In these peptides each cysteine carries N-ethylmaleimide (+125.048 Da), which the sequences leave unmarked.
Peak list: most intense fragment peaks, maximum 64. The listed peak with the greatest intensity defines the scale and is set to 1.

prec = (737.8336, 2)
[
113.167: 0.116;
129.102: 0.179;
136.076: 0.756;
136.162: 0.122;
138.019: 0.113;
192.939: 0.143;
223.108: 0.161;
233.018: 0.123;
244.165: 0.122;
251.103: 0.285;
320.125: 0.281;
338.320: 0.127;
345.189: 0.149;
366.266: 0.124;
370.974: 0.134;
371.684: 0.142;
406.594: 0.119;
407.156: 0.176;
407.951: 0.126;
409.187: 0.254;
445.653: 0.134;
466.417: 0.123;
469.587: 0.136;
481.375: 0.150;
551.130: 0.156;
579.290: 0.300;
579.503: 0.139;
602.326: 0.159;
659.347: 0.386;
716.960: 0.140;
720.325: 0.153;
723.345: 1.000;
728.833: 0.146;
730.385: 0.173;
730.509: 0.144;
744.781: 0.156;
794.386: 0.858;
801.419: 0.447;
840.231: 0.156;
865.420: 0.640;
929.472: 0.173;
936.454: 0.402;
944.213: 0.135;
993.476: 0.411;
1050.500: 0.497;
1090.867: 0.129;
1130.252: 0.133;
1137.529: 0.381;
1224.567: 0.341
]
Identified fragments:
y3 409.187
y5 579.290
y7 723.345
y8 794.386
y9 865.420
y10 936.454
y11 993.476
y12 1050.500
y13 1137.529
y14 1224.567
b2 251.103
y3-CH4SO 345.189
y6-CH4SO 602.326
y7-CH4SO 659.347
y8-CH4SO 730.385
y9-CH4SO 801.419
b3-H2O 320.125
b4-H2O 407.156
a2 223.108
parent-H2O++ 728.833
immonium Y 136.076
Top candidate: YSSSGGAAAGSGISM(+15.99)R
Probability correct: 99%
Next best: -
Calculated mass: 1473.6518 Da
Backbone bonds with an ion: 10 of 15
Protein: Hat-trick, isoform D (htk, Q9VWP5)
Location: 1335-1350
Protein's organism: Drosophila melanogaster
Stretches of unproven order: Y1-S2, G10-S11, G12-I13, S14-R16

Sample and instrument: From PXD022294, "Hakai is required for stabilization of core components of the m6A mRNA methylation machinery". The sample analysed here came from Drosophila melanogaster. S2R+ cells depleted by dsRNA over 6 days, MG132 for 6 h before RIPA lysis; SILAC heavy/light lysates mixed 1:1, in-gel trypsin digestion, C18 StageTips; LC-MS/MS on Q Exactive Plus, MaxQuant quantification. Sample conditions: strain: S2R+; material: cells; genotype: control knockdown (lacZ dsRNA). Digestion protease: trypsin. Instrument and fragmentation method: Q Exactive Plus, HCD.